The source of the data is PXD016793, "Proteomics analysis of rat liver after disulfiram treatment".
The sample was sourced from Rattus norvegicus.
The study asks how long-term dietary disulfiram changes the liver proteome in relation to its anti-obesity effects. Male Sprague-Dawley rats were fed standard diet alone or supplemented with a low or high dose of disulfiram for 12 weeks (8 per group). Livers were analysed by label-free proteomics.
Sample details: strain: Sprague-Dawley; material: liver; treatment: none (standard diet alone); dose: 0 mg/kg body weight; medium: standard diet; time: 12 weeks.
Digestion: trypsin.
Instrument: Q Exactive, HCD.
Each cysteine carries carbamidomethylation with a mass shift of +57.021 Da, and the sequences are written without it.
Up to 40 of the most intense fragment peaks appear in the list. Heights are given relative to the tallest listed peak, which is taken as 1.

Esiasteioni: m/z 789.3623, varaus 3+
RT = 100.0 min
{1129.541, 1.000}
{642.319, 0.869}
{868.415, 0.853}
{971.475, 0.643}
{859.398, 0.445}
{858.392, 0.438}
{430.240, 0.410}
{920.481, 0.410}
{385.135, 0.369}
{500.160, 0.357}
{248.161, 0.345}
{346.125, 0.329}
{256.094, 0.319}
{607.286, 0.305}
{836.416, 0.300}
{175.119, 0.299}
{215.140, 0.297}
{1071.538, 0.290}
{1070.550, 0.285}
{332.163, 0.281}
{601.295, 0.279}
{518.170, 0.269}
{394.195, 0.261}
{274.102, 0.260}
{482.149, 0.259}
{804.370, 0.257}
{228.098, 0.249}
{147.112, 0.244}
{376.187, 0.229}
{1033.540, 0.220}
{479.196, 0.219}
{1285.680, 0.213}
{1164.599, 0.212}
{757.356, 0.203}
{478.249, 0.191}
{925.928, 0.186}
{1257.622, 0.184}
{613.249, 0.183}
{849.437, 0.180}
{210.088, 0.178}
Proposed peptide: N(deam)GTEDLPYAM(ox)KPIDYYTETK, 85%
Molecular formula: C105H156N22O38S; Calculated monoisotopic mass: 2365.0672 Da; Explained intensity: 48%; Bond coverage: 9 of 19; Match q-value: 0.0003; Species: Rattus norvegicus; Neutral mass: 2365.065 Da; Residues whose order the peaks leave open: N1-T3, E4-D5, P7-M10, P12-D14, T17-E18
Ions assigned:
1129.541,y(9)
868.415,y(14)(2+)
859.398,y(14)-18(2+)
385.135,b(4)-18
500.160,b(5)-18
248.161,y(2)
346.125,internal TED
256.094,b(3)-18
607.286,internal PYAM(ox)K
836.416,y(14)-64(2+)
518.170,b(5)
274.102,b(3)
804.370,y(6)
147.112,y(1)
479.196,internal PYAM(ox)
478.249,y(4)
1257.622,y(10)
613.249,b(6)-18